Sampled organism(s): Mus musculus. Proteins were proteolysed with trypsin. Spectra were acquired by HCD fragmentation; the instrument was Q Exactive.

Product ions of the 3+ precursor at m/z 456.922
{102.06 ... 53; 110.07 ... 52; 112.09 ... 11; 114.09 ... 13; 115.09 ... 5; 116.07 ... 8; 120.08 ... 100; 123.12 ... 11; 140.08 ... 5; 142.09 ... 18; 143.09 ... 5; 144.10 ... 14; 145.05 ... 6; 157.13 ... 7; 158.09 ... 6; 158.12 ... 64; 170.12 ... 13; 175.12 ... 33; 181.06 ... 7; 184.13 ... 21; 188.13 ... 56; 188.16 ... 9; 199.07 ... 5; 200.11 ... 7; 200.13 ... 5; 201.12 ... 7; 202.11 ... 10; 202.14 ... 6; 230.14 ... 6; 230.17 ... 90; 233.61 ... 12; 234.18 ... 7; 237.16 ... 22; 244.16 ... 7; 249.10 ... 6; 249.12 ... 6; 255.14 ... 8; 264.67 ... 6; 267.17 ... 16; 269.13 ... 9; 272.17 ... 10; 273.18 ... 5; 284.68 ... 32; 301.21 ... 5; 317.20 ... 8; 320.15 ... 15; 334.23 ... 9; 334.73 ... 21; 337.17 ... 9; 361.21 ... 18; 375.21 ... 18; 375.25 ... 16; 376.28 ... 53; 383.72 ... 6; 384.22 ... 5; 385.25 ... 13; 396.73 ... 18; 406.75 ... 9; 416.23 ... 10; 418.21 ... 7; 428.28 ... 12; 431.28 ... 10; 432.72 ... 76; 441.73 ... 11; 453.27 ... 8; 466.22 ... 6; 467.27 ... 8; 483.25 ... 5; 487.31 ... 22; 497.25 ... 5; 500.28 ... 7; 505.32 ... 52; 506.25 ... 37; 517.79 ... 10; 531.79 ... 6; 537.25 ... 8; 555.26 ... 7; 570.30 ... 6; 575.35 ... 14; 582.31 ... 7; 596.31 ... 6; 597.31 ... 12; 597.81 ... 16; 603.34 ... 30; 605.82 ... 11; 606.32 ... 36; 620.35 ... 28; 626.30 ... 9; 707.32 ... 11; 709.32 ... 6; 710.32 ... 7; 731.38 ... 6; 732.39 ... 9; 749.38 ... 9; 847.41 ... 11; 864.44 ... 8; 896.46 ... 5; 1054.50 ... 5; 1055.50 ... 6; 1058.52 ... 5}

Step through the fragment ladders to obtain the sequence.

Converting the precursor at m/z 456.922 (3+) to neutral mass gives 1367.744 Da.

The y ladder begins at 19.018 (water plus a proton) and is read from the C-terminus:
y1 376.28: +357.26 = K(+229.16)
y2 505.32: +129.04 = E
y3 620.35: +115.03 = D
y4 749.38: +129.03 = E
y5 896.46: +147.08 = F
Delta mass, final y ion to intact peptide (MH+): 472.29 = possibly R + S, after taking off the terminal +229.16 (order not shown)

b ladder as read from the N-terminus, with a proton (1.007) as the base:
b1 317.20: +316.19 = S with the terminal +229.16
b ion 864.44: +547.24 = an open gap
Remaining mass between the last b ion and MH+ - H2O: 486.30 = possibly E + K(+229.16) (order not shown)

Across the two ladders, b 317.20 to the complement of y 896.46: 156.10 = R

(tmt)-SRFEDEK(tmt) matches; calculated mass 1367.745 Da.

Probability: 0.99
Fragment matches: 102.06 -> immonium E; 112.09 -> immonium R-17; 120.08 -> immonium F; 230.17 -> cleaved tag; 237.16 -> b2^2; 244.16 -> y2-18^2; 317.20 -> b1; 375.21 -> b4^2; 376.28 -> y1; 432.72 -> b5^2; 487.31 -> y2-18; 497.25 -> b6^2; 505.32 -> y2; 603.34 -> b3-17; 620.35 -> y3; 731.38 -> y4-18; 732.39 -> b4-17; 749.38 -> y4; 847.41 -> b5-17; 864.44 -> b5; 896.46 -> y5